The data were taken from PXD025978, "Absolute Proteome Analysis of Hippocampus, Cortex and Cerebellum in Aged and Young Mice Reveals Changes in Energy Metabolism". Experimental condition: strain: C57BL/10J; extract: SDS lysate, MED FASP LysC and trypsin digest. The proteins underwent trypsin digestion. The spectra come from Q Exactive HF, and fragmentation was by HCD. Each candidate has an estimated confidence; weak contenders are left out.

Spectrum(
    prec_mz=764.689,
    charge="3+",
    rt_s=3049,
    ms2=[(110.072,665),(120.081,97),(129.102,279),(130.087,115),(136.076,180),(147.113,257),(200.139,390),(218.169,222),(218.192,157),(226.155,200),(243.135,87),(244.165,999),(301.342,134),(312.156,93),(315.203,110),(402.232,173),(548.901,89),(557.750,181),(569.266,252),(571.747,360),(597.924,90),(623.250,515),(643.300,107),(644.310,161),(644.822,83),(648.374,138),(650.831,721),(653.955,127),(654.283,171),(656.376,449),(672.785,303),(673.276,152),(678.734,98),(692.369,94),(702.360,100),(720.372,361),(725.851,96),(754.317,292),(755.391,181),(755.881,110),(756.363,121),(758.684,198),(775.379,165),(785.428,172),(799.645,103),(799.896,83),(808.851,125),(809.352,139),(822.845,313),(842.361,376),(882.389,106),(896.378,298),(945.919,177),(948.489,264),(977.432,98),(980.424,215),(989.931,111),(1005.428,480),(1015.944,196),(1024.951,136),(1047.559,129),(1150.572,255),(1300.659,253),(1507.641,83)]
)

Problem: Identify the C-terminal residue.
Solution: Lysine [K].

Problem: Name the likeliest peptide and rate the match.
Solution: PRAEDSGEYHCVYHFVSAPK
Posterior probability: 99%

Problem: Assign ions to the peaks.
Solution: 110.07 (imm H), 120.08 (imm F), 129.10 (y1-H2O), 130.09 (y1-NH3), 136.08 (imm Y), 147.11 (y1), 226.16 (y2-H2O), 244.17 (y2), 315.20 (y3), 402.23 (y4), 569.27 (b5), 571.75 (b10++), 623.25 (b11++), 644.31 (y11++), 648.37 (y6), 672.79 (b12++), 725.85 (y12++), 754.32 (b13++), 758.68 (precursor-H2O+++), 785.43 (y7), 822.85 (b14++), 842.36 (b8), 896.38 (b15++), 945.92 (b16++), 948.49 (y8), 977.43 (a9), 980.42 (b17-H2O++), 1005.43 (b9), 1015.94 (b18-H2O++), 1024.95 (b18++), 1047.56 (y9), 1150.57 (y10), 1507.64 (b13)

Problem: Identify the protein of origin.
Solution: Neuroplastin (Nptn, P97300), residues 207 to 226.